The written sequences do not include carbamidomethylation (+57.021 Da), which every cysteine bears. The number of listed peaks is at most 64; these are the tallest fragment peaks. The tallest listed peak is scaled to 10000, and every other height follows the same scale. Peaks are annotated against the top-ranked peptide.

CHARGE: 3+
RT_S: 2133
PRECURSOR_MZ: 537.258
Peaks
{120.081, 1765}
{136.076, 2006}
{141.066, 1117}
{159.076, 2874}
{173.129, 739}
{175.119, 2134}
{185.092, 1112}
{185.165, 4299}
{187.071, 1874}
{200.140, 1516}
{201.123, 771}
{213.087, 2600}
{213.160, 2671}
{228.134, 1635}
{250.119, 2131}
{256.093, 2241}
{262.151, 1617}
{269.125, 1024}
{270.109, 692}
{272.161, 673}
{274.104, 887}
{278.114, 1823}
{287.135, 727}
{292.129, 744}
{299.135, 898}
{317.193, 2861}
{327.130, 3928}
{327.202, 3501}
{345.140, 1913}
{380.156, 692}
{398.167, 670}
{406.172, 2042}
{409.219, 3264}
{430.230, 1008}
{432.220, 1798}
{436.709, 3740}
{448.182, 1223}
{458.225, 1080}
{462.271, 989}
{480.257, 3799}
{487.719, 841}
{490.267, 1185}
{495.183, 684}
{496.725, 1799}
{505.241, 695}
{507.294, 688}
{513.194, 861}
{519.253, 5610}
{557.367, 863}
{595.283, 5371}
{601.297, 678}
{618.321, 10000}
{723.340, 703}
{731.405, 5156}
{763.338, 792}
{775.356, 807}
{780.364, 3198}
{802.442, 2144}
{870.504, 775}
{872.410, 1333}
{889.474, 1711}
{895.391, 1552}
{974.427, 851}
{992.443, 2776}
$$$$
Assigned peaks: immonium F at 120.081, immonium Y at 136.076, int DA-CO at 159.076, y1 at 175.119, int PD-CO at 185.092, a2 at 185.165, int DA at 187.071, int IN-CO at 200.140, int PD at 213.087, b2 at 213.160, int IN at 228.134, int NY-CO at 250.119, y2 at 262.151, int PDG at 270.109, int NY at 278.114, int YQ at 292.129, b3 at 327.202, int QPDG at 398.167, int NYQ at 406.172, y3 at 409.219, a4 at 462.271, y4 at 480.257, y9-H2O^2+ at 487.719, b4 at 490.267, y9^2+ at 496.725, int PDGQD at 513.194, int INYQ at 519.253, y5 at 595.283, b5-NH3 at 601.297, b5 at 618.321, y6 at 723.340, y7-NH3 at 763.338, y7 at 780.364, y8 at 895.391, y9-H2O at 974.427, y9 at 992.443
Best candidate: VINYQPDGQDAFSR (0.99)
Molecular formula: C70H104N20O24 | Intensity explained: 66% | Backbone bonds with an ion: 12 of 13 | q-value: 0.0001

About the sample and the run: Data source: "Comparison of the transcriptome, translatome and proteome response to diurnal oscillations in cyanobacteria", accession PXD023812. In terms of species, the sample is from Synechocystis sp. PCC 6803 substr. GT-I. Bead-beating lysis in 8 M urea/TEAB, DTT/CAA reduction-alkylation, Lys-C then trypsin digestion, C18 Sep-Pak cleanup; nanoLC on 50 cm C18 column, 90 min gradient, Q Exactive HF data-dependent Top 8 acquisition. The sample: strain: PCC 6803 substrain GT-I; material: cells; medium: BG-11; setting: turbidostat photobioreactor, artificial day-night light regime, 7% CO2. Cleavage enzyme: trypsin. Acquired on Q Exactive HF with HCD.